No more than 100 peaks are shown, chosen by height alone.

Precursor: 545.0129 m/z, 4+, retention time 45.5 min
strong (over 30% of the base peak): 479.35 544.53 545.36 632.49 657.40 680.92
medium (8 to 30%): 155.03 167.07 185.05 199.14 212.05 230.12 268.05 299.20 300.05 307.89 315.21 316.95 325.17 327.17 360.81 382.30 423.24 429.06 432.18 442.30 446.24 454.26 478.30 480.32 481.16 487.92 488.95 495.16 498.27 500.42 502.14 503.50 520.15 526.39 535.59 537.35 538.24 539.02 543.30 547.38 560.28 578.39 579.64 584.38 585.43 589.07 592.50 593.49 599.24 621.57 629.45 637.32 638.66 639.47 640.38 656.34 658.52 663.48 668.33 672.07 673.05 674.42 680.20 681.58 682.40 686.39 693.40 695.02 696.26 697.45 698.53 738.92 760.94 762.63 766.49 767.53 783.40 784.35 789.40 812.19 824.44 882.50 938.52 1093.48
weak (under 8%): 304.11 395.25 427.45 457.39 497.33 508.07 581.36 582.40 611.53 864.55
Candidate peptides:
1. K[Label:13C(6)15N(2)]YEDIC[Carbamidomethyl]PSTHNMDVPNIK[Label:13C(6)15N(2)]: very strong, 99%
Mass error: -1.8 ppm
Share of listed intensity explained: 27%
Residues the ladder does not order: K1-I5, N16-K18
Identified fragments: [(680.92, "y12++"), (657.40, "b5"), (479.35, "y4"), (632.49, "y11++"), (938.52, "y8"), (578.39, "y5"), (658.52, "b5 isotope"), (589.07, "y10++"), (538.24, "y9++"), (693.40, "y6"), (760.94, "y13++"), (824.44, "y7"), (480.32, "y4 isotope"), (382.30, "y3"), (611.53, "b10-H2O++")]

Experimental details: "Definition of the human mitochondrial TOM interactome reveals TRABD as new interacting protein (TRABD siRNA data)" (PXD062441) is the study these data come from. The biological source of the sample is Homo sapiens. Sample details: strain: HEK293 Flp-In T-REx; material: whole cell lysate; medium: SILAC DMEM high glucose with 10% dialyzed FBS; time: 72 h after siRNA transfection; silac mix: TRABD siRNA versus non-targeting siRNA. Digest: trypsin. The measurements used Orbitrap Ascend as the mass spectrometer and HCD for fragmentation. MS2 resolution: low (0.5 m/z tolerance).